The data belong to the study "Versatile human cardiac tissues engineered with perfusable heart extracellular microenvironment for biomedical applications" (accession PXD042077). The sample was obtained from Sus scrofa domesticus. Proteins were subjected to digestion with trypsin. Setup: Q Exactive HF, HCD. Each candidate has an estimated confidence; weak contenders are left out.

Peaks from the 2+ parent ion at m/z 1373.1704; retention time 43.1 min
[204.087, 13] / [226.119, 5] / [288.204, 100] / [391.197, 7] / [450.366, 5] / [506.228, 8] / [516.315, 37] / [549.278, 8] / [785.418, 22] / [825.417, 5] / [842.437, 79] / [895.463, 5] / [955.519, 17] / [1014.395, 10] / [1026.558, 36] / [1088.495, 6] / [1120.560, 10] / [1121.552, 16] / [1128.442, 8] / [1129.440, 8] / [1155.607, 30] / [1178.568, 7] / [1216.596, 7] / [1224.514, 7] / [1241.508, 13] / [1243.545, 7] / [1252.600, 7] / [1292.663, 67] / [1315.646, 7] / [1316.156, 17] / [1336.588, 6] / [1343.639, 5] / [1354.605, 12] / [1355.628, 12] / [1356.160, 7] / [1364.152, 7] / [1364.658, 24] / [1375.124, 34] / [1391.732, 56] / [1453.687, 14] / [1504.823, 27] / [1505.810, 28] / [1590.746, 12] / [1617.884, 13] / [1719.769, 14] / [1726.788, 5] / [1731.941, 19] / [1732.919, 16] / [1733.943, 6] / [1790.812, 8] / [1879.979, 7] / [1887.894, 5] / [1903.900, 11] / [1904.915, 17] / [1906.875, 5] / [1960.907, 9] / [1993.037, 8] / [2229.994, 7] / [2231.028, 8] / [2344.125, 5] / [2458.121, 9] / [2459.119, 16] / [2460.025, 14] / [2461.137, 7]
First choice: DKFDSC(cam)NFNLIVHEAIGPGDLDLR (high)
Modifications: carbamidomethylation on C6; Formula: C120H185N33O39S; Calculated monoisotopic mass: 2744.3228 Da; Precursor error: +1.2 ppm; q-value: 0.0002; Observed mass: 2744.326 Da
Peak annotations:
288.204,y2
516.315,y4
785.418,y7
842.437,y8
955.519,y9
1026.558,y10
1155.607,y11
1292.663,y12
1391.732,y13
1504.823,y14
1617.884,y15
1731.941,y16
1993.037,y18
1120.560,y20 2+
1315.646,y23 2+
391.197,b3
506.228,b4
1014.395,b8
1128.442,b9
1241.508,b10
1354.605,b11
1453.687,b12
1590.746,b13
1719.769,b14
1790.812,b15
1903.900,b16
1960.907,b17
2229.994,b20
2458.121,b22
825.417,y8-NH3
226.119,b2-H2O
1224.514,b10-NH3
1336.588,b11-H2O
1364.152,prec-H2O 2+
1364.658,prec-NH3 2+
1129.440,b9 M+1
1316.156,y23 2+ M+1
1904.915,b16 M+1
2459.119,b22 M+1